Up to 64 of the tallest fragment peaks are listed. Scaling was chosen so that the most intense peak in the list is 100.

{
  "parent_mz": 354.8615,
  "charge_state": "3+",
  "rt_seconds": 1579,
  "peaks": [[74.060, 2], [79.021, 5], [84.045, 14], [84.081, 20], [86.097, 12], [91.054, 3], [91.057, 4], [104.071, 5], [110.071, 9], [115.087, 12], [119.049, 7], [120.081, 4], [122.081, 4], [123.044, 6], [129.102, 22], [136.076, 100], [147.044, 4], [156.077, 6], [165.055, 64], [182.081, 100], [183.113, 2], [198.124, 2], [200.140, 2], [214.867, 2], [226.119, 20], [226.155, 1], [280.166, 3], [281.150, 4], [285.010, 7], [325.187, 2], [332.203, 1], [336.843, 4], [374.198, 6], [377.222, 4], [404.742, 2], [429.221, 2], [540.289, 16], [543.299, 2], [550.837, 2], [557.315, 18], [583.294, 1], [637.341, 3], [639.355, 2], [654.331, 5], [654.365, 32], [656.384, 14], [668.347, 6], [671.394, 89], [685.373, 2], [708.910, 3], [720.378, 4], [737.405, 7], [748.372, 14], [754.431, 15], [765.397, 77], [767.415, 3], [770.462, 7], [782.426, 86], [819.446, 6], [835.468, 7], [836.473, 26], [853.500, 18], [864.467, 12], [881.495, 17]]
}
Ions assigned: 182.08: y1, 281.15: y2, 200.14: b2, 557.32: b5, 654.37: b6, 782.43: b7, 881.50: b8, 183.11: b2-NH3, 540.29: b5-NH3, 637.34: b6-NH3, 765.40: b7-NH3, 864.47: b8-NH3, 754.43: a7, 853.50: a8, 198.12: PQ-CO internal, 226.12: PQ internal, 325.19: PQV internal, 429.22: ARSN internal, 84.05: Imm-Q-NH3, 84.08: Imm-K-NH3, 136.08: Imm-Y
Possible peptides:
- KARSNPQVY (99%)
Formula: C46H75N15O14; Calculated mass: 1061.5618 Da; Mass error: +0.8 ppm; Neutral mass: 1061.563 Da; Order not fixed by the main ion series: K1-A2, R3-N5

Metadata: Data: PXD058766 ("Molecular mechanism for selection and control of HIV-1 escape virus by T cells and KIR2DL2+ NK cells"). The study's record names Homo sapiens and Human immunodeficiency virus 1. Recorded for this sample: strain: CD4.221-C*12:02; material: B lymphoblastoid cells; treatment: HIV-1 NL4-3 PolV472A infection; genotype: virus Pol V472A mutant; time: 3 days post infection; extract: HLA class I peptides (W6/32 immunoprecipitation); fraction: odd fraction pool. There was no protease digestion in this experiment. Instrument: Q Exactive HF.